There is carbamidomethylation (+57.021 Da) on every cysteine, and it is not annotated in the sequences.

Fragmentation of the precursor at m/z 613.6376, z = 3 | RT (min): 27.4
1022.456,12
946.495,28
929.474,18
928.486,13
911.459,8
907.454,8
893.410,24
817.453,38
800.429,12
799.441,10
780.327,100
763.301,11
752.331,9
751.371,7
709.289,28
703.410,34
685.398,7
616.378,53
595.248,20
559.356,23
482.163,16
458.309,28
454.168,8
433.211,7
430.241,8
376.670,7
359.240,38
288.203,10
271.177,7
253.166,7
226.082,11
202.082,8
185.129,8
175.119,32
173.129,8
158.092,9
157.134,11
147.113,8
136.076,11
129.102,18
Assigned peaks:
| m/z | ion |
|---|---|
| 175.119 | y1 +R |
| 288.203 | y2 +L |
| 359.240 | y3 +A |
| 458.309 | y4 +V |
| 559.356 | y5 +T |
| 616.378 | y6 +G |
| 703.410 | y7 +S |
| 817.453 | y8 +N |
| 946.495 | y9 +E |
| 482.163 | b4 |
| 595.248 | b5 +L |
| 709.289 | b6 +N |
| 780.327 | b7 +A |
| 893.410 | b8 +I |
| 1022.456 | b9 +E |
| 158.092 | y1-NH3 |
| 271.177 | y2-NH3 |
| 685.398 | y7-H2O |
| 799.441 | y8-H2O |
| 800.429 | y8-NH3 |
| 928.486 | y9-H2O |
| 929.474 | y9-NH3 |
| 763.301 | b7-NH3 |
| 202.082 | a2 |
| 454.168 | a4 |
| 752.331 | a7 |
| 157.134 | int(AI-CO) |
| 185.129 | int(AI) |
Rank 1: DNDHLNAIENSGTVALR
Reliability: 99%
Runners-up: nothing close
Modifications: none
Molecular formula: C75H123N25O29
Calculated monoisotopic mass: 1837.8919 Da
Precursor mass error: -0.5 ppm
Bond coverage: 13 of 16
Source protein: Phosphoribosylformylglycinamidine synthase (purL, B6EH08)
Residues: 1219-1235
Measured neutral mass: 1837.891 Da
Residues the ladder does not order: D1-H4

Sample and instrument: The sample derives from Aliivibrio salmonicida LFI1238. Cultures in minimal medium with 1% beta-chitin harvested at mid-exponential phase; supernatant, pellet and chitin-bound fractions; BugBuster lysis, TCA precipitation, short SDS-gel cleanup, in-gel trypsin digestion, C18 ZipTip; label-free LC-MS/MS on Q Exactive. Digested with trypsin. Instrument = Q Exactive; fragmentation = HCD.